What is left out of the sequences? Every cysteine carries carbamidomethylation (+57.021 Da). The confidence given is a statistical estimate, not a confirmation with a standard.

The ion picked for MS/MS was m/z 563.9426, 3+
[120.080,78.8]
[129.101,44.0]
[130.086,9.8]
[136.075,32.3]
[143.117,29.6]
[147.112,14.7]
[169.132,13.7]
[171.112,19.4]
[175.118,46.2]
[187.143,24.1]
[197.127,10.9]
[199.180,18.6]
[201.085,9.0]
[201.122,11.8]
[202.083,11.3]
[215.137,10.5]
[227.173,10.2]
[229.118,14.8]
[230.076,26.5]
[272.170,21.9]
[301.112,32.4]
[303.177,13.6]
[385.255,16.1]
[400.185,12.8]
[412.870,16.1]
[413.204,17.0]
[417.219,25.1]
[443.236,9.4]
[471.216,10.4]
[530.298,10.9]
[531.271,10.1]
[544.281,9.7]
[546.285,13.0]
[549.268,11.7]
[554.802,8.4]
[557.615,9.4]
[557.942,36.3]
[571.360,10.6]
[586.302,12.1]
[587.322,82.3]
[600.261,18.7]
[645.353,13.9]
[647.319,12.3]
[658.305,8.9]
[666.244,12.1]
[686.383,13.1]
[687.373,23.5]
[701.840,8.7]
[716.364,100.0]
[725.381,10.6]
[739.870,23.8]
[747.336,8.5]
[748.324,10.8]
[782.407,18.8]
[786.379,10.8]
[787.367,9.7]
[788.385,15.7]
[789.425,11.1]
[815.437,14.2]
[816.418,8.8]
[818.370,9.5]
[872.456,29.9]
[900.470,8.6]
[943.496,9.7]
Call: NDAVAEFAGVEGINQR
P(correct): 0.99
PTMs: none
Chemical formula: C71H112N22O26
Theoretical neutral mass: 1688.8118 Da
Precursor error: -3.5 ppm
Share of listed intensity explained: 55%
Protein match: Laminin-like protein lam-2 (lam-2, Q18823)
Residues: 1403-1418
Observed mass: 1688.806 Da
Assignments:
[120.080,78.8] immonium F
[129.101,44.0] none
[130.086,9.8] none
[136.075,32.3] none
[143.117,29.6] AV-CO internal
[147.112,14.7] none
[169.132,13.7] none
[171.112,19.4] AV internal
[175.118,46.2] y1
[187.143,24.1] none
[197.127,10.9] none
[199.180,18.6] none
[201.085,9.0] AE internal
[201.122,11.8] VE-CO internal
[202.083,11.3] a2
[215.137,10.5] none
[227.173,10.2] none
[229.118,14.8] VE internal
[230.076,26.5] b2
[272.170,21.9] none
[301.112,32.4] b3
[303.177,13.6] y2
[385.255,16.1] none
[400.185,12.8] b4
[412.870,16.1] none
[413.204,17.0] none
[417.219,25.1] y3
[443.236,9.4] none
[471.216,10.4] b5
[530.298,10.9] y4
[531.271,10.1] none
[544.281,9.7] none
[546.285,13.0] none
[549.268,11.7] none
[554.802,8.4] none
[557.615,9.4] none
[557.942,36.3] precursor-H2O^3
[571.360,10.6] none
[586.302,12.1] none
[587.322,82.3] y5
[600.261,18.7] b6
[645.353,13.9] none
[647.319,12.3] none
[658.305,8.9] none
[666.244,12.1] none
[686.383,13.1] none
[687.373,23.5] none
[701.840,8.7] none
[716.364,100.0] y6
[725.381,10.6] none
[739.870,23.8] none
[747.336,8.5] b7
[748.324,10.8] none
[782.407,18.8] none
[786.379,10.8] none
[787.367,9.7] none
[788.385,15.7] y15^2
[789.425,11.1] none
[815.437,14.2] y7
[816.418,8.8] none
[818.370,9.5] b8
[872.456,29.9] y8
[900.470,8.6] none
[943.496,9.7] y9

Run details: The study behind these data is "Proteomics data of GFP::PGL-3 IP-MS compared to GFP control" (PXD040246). Species of origin: Caenorhabditis elegans. Sample details: material: embryos; treatment: heat stress (26 °C); extract: GFP-Trap immunoprecipitation. Enzymatic digestion was performed using trypsin. Run on Orbitrap Exploris 480, fragmented with HCD.